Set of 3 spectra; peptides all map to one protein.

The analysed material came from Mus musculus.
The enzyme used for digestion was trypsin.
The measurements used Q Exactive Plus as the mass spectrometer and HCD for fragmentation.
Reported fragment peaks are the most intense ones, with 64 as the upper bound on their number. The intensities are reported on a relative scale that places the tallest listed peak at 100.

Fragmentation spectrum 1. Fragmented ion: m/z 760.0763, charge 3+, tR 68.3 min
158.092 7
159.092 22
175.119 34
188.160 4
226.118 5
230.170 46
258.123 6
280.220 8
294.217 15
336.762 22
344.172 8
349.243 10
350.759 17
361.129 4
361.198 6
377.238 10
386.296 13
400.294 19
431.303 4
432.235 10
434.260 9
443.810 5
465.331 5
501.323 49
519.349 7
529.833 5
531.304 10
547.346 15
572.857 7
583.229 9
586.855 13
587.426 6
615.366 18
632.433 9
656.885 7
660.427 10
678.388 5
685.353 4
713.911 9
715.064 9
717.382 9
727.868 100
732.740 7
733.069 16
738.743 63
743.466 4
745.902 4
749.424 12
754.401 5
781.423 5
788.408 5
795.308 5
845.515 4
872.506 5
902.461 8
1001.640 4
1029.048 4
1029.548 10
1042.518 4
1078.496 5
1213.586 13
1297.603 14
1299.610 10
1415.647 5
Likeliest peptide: [TMT6plex]-K[TMT6plex]IVSDGNGM[Oxidation]NAWVAWR, 99%
Assigned peaks: 158.092 = y1-NH3 | 159.092 = Imm-W | 175.119 = y1 | 230.170 = tag ion | 294.217 = b1²⁺ | 344.172 = y2-NH3 | 350.759 = b2²⁺ | 361.198 = y2 | 400.294 = b3²⁺ | 432.235 = y3 | 443.810 = b4²⁺ | 501.323 = b5²⁺ | 529.833 = b6²⁺ | 531.304 = y4 | 586.855 = b7²⁺ | 587.426 = b1 | 615.366 = b8²⁺ | 717.382 = y5 | 738.743 = precursor-CH4SO³⁺ | 745.902 = b10²⁺ | 754.401 = precursor-NH3³⁺ | 781.423 = b11²⁺ | 902.461 = y7 | 1001.640 = b5 | 1042.518 = y9-CH4SO | 1213.586 = y11-CH4SO | 1415.647 = y13-CH4SO

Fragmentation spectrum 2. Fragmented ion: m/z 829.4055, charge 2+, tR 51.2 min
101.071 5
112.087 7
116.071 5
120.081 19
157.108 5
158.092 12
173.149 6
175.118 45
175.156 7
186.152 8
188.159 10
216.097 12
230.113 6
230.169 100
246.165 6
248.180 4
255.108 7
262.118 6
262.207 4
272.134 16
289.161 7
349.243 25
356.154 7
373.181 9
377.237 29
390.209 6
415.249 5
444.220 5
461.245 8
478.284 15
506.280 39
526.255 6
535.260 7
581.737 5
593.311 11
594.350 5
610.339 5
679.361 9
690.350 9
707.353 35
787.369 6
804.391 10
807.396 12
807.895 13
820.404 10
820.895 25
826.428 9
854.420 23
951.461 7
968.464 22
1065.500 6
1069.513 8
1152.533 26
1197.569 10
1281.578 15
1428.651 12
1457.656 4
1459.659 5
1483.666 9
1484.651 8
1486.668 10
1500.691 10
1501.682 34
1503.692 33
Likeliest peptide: [TMT6plex]-FESNFNTQATNR, 99%
Assigned peaks: 101.071 = Imm-Q | 112.087 = Imm-R-NH3 | 120.081 = Imm-F | 157.108 = y1-H2O | 158.092 = y1-NH3 | 175.118 = y1 | 216.097 = int NT | 230.113 = int TQ | 230.169 = tag ion | 262.118 = int NF | 272.134 = y2-NH3 | 289.161 = y2 | 349.243 = a1 | 373.181 = y3-NH3 | 377.237 = b1 | 390.209 = y3 | 444.220 = y4-NH3 | 461.245 = y4 | 478.284 = a2 | 506.280 = b2 | 593.311 = b3 | 679.361 = a4 | 690.350 = y6 | 707.353 = b4 | 787.369 = y7-NH3 | 804.391 = y7 | 820.404 = precursor-H2O²⁺ | 820.895 = precursor-NH3²⁺ | 826.428 = a5 | 854.420 = b5 | 951.461 = y8 | 968.464 = b6 | 1065.500 = y9 | 1069.513 = b7 | 1152.533 = y10 | 1197.569 = b8 | 1281.578 = y11

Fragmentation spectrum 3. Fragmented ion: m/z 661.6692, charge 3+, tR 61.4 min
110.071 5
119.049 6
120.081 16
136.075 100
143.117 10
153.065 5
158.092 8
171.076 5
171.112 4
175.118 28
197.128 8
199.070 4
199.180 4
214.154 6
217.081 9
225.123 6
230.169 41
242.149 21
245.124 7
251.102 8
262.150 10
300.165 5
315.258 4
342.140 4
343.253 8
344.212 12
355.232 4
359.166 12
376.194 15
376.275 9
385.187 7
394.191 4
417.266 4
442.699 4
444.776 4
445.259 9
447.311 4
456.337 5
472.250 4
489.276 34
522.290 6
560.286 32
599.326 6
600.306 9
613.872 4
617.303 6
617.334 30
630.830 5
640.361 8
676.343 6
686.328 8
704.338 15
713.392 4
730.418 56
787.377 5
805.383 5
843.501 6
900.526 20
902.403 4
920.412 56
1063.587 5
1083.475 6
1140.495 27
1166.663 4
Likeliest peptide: [TMT6plex]-NTDGSTDYGILQINSR, 99%
Assigned peaks: 136.075 = Imm-Y | 143.117 = int GI-CO | 158.092 = y1-NH3 | 171.112 = int GI | 175.118 = y1 | 199.070 = int TD-H2O | 214.154 = int LQ-CO | 217.081 = int TD | 230.169 = tag ion | 242.149 = int LQ | 245.124 = y2-NH3 | 262.150 = y2 | 300.165 = y5-H2O²⁺ | 344.212 = b1 | 355.232 = int ILQ | 359.166 = y3-NH3 | 376.194 = y3 | 417.266 = a2 | 445.259 = b2 | 472.250 = y4-NH3 | 489.276 = y4 | 560.286 = b3 | 599.326 = y5-H2O | 600.306 = y5-NH3 | 617.303 = b4 | 617.334 = y5 | 676.343 = a5 | 686.328 = b5-H2O | 704.338 = b5 | 713.392 = y6-NH3 | 730.418 = y6 | 787.377 = b6-H2O | 805.383 = b6 | 843.501 = y7 | 900.526 = y8 | 902.403 = b7-H2O | 920.412 = b7 | 1063.587 = y9 | 1083.475 = b8 | 1140.495 = b9

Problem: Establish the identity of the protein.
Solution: Lysozyme C (LYZ, P00698, Gallus gallus).

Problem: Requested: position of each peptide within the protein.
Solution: FESNFNTQATNR (52-63), NTDGSTDYGILQINSR (64-79), KIVSDGNGMNAWVAWR (115-130).

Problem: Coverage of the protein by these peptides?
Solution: covered=44; length=147 residues; coverage=30%